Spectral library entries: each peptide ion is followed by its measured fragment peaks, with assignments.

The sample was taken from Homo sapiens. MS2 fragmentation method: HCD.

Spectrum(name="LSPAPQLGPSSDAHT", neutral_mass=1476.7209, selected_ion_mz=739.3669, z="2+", msms=[(956.4257,100),(226.1188,73),(771.3278,56,"y8+"),(1109.5233,52,"y11+"),(555.2651,47,"y11++"),(884.4111,39,"y9+"),(339.2030,34,"int. PQL"),(714.3071,29,"y7+"),(169.0974,25),(136.0759,24),(244.1290,21),(983.5375,19),(141.1026,19),(280.1660,17,"b3-H2O+"),(201.1235,15,"b2+"),(240.1342,15),(1119.4867,15),(730.3311,14),(173.1287,14,"a2+"),(257.1245,14,"y2+"),(328.1617,13,"y3+"),(753.3178,12,"y8-H2O+"),(357.1769,12),(256.1294,12,"int. SPA"),(198.1239,12),(546.2579,12,"y11-H2O++"),(311.2071,11),(518.2390,11),(329.2191,11),(394.2094,11,"int. PAPQ"),(478.7174,11),(175.1193,11),(1180.5619,10,"y12+"),(782.3686,9),(652.2693,9),(362.1711,9),(765.3530,9),(859.3728,9),(129.1024,8),(1091.5066,8,"y11-H2O+"),(595.2482,8,"int. PSSDAH"),(382.2175,8),(990.4636,8),(939.3984,8),(866.3954,8,"y9-H2O+"),(157.0974,8),(249.1600,7),(530.2207,7,"y5+"),(258.1452,7),(696.2965,7,"y7-H2O+"),(327.1303,7),(369.2148,7,"b4+"),(396.2255,7,"int. PQLG"),(185.0927,7),(263.1396,6),(995.4482,6,"y10-NH3+"),(341.2186,6,"a4+"),(599.2927,6),(853.4067,6),(235.1440,6),(147.1130,6),(1277.6085,6,"y13+"),(209.1034,6),(199.1082,6)])
Est. probability: 0.99

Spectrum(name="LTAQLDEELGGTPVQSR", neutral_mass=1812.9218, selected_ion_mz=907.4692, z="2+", msms=[(801.4203,100,"y8+"),(1287.6146,61,"y12+"),(586.3300,58,"y5+"),(914.5039,48,"y9+"),(1400.7000,45,"y13+"),(480.1541,42),(1172.5898,32,"y11+"),(1043.5472,31,"y10+"),(744.3986,25,"y7+"),(215.1387,24,"b2+"),(414.2338,22,"b4+"),(244.1655,22),(200.1029,22,"int. AQ"),(301.1502,21,"int. TAQ"),(268.1653,21,"b3-H2O+"),(197.1282,20,"b2-H2O+"),(637.3116,19),(204.0435,18),(187.1438,16,"a2+"),(390.2080,15,"y3+"),(303.2027,15),(351.1113,15),(687.3787,13,"y6+"),(593.2375,12),(175.1187,12,"y1+"),(262.1509,11,"y2+"),(315.2020,9),(569.3020,9,"y5-NH3+"),(1599.7992,8,"y15+"),(1154.5807,8,"y11-H2O+"),(1269.6018,8,"y12-H2O+"),(136.0757,8),(396.2236,7,"b4-H2O+"),(242.1497,7,"int. QL"),(416.1776,7),(147.1126,6),(437.1471,6),(374.1193,6,"int. DEE"),(428.2128,6,"int. AQLD"),(482.2944,6),(783.4140,6,"y8-H2O+"),(357.1754,6,"int. QLD"),(1025.5433,6,"y10-H2O+"),(1529.7733,6),(358.1609,5,"int. LDE"),(277.1182,5),(527.3198,5,"b5+"),(509.3094,5,"b5-H2O+"),(325.1873,5,"int. PVQ"),(487.2041,5,"int. LDEE"),(469.1931,5),(1600.8271,5),(411.1878,5),(1528.7793,5),(1110.4420,5),(214.1548,5,"int. QL-CO"),(520.2355,5),(1511.7668,5),(183.0761,5),(864.4365,4),(142.1224,4),(369.2135,4),(344.1813,4),(259.0927,4,"int. EE")])
Est. probability: 0.99

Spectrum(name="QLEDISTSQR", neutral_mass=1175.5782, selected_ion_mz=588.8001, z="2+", msms=[(578.2923,100,"y5+"),(935.4471,54,"y8+"),(691.3790,50,"y6+"),(579.7953,49,"prec-H2O++"),(806.4078,39,"y7+"),(197.1303,37),(469.1935,33,"b4-NH3+"),(196.1456,32),(491.2600,24,"y4+"),(224.1407,23,"b2-H2O+"),(468.2114,23,"b4-H2O+"),(225.1243,19,"b2-NH3+"),(214.1564,18,"a2+"),(390.2126,9,"y3+"),(175.1201,9,"y1+"),(353.1825,8,"b3-H2O+"),(245.0780,8,"int. ED"),(111.8542,8),(354.1667,8,"b3-NH3+"),(227.0680,6,"int. ED-H2O"),(197.1461,6),(623.8138,6),(464.9594,6),(447.3912,5),(431.6294,5),(387.5491,5),(129.1032,5),(299.8796,5),(293.9874,4),(511.6414,4),(303.1784,4,"y2+"),(294.9545,4),(264.4317,4),(111.8473,4),(152.1062,3),(135.1526,3)])
Est. probability: 0.99